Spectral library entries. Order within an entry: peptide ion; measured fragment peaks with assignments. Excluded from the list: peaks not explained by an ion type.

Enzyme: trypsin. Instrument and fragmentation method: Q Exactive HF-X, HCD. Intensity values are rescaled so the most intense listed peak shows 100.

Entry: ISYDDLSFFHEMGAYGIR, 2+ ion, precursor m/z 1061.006
#1 136.078(35) imm. Y
#2 173.131(10) a2
#3 175.121(33) y1
#4 183.116(10) b2-H2O
#5 201.126(21) b2
#6 251.105(10) internal SY
#7 288.206(9) y2
#8 345.230(23) y3
#9 346.182(9) b3-H2O
#10 366.134(11) internal SYD
#11 394.130(20) internal YDD
#12 479.219(11) b4
#13 481.164(27) internal SYDD
#14 508.295(19) y4
#15 517.255(11) y9^2
#16 566.255(10) a5
#17 576.237(19) b5-H2O
#18 579.337(9) y5
#19 594.248(43) b5
#20 636.355(42) y6
#21 707.843(16) y12^2
#22 708.343(17) y12^2 isotope
#23 764.385(28) y13^2
#24 767.398(50) y7
#25 776.357(8) b7-H2O
#26 821.896(25) y14^2
#27 879.409(16) y15^2
#28 896.440(57) y8
#29 960.952(18) y16^2
#30 961.448(30) y16^2 isotope
#31 1004.466(27) y17^2
#32 1033.502(100) y9
#33 1051.999(24) precursor-H2O^2
#34 1180.575(70) y10
#35 1225.569(14) b10
#36 1327.642(46) y11
#37 1354.621(13) b11
#38 1414.676(68) y12
#39 1527.761(11) y13
Reliability: 99%